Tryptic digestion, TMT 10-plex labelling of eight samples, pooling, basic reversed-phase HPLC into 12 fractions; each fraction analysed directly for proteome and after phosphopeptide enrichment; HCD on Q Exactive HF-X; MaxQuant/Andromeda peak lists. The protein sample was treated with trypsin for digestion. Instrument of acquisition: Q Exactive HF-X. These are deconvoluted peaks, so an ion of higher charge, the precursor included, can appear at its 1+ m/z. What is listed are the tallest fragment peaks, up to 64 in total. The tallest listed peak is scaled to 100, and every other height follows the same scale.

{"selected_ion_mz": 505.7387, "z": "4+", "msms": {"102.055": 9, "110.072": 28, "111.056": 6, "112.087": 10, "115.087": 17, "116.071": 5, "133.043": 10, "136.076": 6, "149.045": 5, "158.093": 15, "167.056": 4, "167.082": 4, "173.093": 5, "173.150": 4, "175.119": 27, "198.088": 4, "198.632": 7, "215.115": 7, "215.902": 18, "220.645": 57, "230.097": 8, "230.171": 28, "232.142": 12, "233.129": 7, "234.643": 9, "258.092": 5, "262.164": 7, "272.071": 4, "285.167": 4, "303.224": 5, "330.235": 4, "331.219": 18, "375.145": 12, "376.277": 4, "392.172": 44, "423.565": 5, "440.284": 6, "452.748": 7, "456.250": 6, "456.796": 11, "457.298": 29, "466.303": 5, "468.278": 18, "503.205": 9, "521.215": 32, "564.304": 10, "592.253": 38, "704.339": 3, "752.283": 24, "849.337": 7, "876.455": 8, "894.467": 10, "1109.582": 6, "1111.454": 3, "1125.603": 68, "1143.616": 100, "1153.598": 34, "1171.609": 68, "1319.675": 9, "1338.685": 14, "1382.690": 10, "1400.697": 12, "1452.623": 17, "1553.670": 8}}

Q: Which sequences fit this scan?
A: [TMT6plex]-THTGERPYPC[Carbamidomethyl]AEC[Carbamidomethyl]GR (0.99)

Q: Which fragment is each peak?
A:
* 102.055 = immonium E
* 110.072 = immonium H
* 112.087 = immonium R-NH3
* 133.043 = immonium C(cam)
* 136.076 = immonium Y
* 158.093 = y_1-NH3
* 175.119 = y_1
* 215.115 = y_2-NH3
* 230.097 = internal-PC[Carbamidomethyl]-CO
* 230.171 = tag ion
* 232.142 = y_2
* 234.643 = b_2++
* 258.092 = internal-PC[Carbamidomethyl]
* 285.167 = b_3++
* 303.224 = a_1
* 331.219 = b_1
* 375.145 = y_3-NH3
* 392.172 = y_3
* 440.284 = a_2
* 456.250 = b_6++
* 468.278 = b_2
* 503.205 = y_4-H2O
* 521.215 = y_4
* 592.253 = y_5
* 752.283 = y_6
* 849.337 = y_7
* 894.467 = b_6-NH3
* 1143.616 = a_8
* 1153.598 = b_8-H2O
* 1171.609 = b_8

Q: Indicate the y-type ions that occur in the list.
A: y1, y2, y3, y4, y5, y6 and y7.

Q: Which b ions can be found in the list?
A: b1, b2, b3, b6 and b8.

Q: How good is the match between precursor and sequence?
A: +0.2 ppm, based on a calculated m/z of 505.7386.